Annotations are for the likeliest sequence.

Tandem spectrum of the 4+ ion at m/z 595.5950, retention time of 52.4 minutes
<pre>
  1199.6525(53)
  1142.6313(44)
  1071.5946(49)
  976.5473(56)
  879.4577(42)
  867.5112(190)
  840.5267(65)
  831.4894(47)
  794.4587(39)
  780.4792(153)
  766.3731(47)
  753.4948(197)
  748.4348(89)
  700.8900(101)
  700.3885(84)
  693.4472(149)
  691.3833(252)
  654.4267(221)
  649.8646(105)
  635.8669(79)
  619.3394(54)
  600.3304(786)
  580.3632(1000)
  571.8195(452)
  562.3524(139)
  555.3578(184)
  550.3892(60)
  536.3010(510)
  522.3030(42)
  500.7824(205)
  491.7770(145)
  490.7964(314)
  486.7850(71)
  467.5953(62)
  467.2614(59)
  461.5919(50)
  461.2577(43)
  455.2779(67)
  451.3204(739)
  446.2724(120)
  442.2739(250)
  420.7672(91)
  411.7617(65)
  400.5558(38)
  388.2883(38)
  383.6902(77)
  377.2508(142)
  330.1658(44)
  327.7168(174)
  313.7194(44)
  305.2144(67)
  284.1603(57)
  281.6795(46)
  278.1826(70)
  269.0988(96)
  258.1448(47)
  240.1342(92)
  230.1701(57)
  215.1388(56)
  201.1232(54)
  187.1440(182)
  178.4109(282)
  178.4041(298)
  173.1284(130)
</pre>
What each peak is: [(451.32, "y1+"), (580.36, "y2+"), (693.45, "y3+"), (780.48, "y4+"), (867.51, "y5+"), (490.80, "y6++"), (442.27, "b1+"), (555.36, "b2+"), (278.18, "b2++"), (654.43, "b3+"), (327.72, "b3++"), (753.49, "b4+"), (377.25, "b4++"), (840.53, "b5+"), (420.77, "b5++"), (500.78, "b6++"), (1071.59, "b7+"), (536.30, "b7++"), (1142.63, "b8+"), (571.82, "b8++"), (1199.65, "b9+"), (600.33, "b9++"), (649.86, "b10++"), (700.39, "b11++"), (562.35, "y2-H2O+"), (281.68, "y2-H2O++"), (411.76, "b5-H2O++"), (491.78, "b6-H2O++"), (691.38, "b11-H2O++"), (173.13, "internal VT-CO"), (187.14, "internal TI-CO"), (201.12, "internal VT"), (215.14, "internal TI"), (240.13, "internal GVT-H2O"), (258.14, "internal GVT"), (330.17, "internal SIE"), (305.21, "intact tag"), (700.89, "b11++ iso1")]
Best match: [TMTpro]-HIVVSC[Carbamidomethyl]AAGVTISSIEK[TMTpro]
Match confidence: secure
PTMs: a TMTpro tag on the N-terminus, carbamidomethylation on C6 and a TMTpro tag on K17
Chemical formula: C92[13C]14H181N23[15N]4O31S
Calculated mass: 2378.3489 Da
Share of listed intensity explained: 79%
Source protein: Pyrroline-5-carboxylate reductase 1, mitochondrial (PYCR1, P32322)
Position in protein: 90-106
Neutral mass: 2378.351 Da
Order not fixed by the main ion series: none
Likely interfering peptide: [TMTpro]-DAQM[Oxidation]LIEDVK[TMTpro]/3 at m/z 596.00, with y2+ 550.39, b3+ 619.34, b4+ 766.37, y4+ 794.46, b5+ 879.46

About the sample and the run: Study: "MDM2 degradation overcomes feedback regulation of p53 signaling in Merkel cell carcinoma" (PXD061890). Biological source: Homo sapiens. Digestion enzyme: trypsin. The mass spectrometer used was Orbitrap Fusion Lumos, with HCD as the fragmentation method.